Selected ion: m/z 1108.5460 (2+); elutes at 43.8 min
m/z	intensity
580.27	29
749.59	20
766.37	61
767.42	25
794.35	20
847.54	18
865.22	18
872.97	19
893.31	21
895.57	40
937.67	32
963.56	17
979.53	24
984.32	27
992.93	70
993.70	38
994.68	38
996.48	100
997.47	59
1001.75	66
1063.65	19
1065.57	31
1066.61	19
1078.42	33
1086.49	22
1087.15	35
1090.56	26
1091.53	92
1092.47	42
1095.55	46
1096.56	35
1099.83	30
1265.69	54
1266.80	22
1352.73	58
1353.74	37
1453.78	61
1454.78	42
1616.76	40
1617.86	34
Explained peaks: 580.27: y4; 766.37: y6 +GE; 895.57: y7 +E; 996.48: y8 +T; 1095.55: y9 +V; 1265.69: y11 +GL; 1352.73: y12 +S; 1453.78: y13 +T; 1616.76: y14 +Y; 872.97: y15++ +Q; 937.67: y16++ +E; 1001.75: y17++ +Q; 979.53: y8-NH3; 847.54: b7-NH3; 1099.83: parent-H2O++; 767.42: y6 iso1; 997.47: y8 iso1; 1096.56: y9 iso1; 1266.80: y11 iso1; 1353.74: y12 iso1; 1454.78: y13 iso1; 1617.86: y14 iso1
Candidate: TIQEQYTSGLVTEGERYNK
Confidence: near certain, 99%
PTMs: none
Elemental formula: C95H150N26O35
Theoretical neutral mass: 2215.0757 Da
Cleavages seen: 12 of 18
From protein: DNA-directed RNA polymerase subunit beta' (rpoC, A0A1E7YXM4)
Species: Acidithiobacillus caldus
Neutral mass: 2215.077 Da

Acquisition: This one is from Acidithiobacillus caldus. Sample conditions: strain: DSM 8584; genome: GCF_000175575.2; setting: axenic continuous culture, 38 °C; medium: Mackintosh basal salt medium with 5 mM potassium tetrathionate, pH 2.0. The digesting enzyme was trypsin. The instrument was LTQ Orbitrap Elite, and the fragmentation method was CID. Fragment tolerance: 0.5 m/z.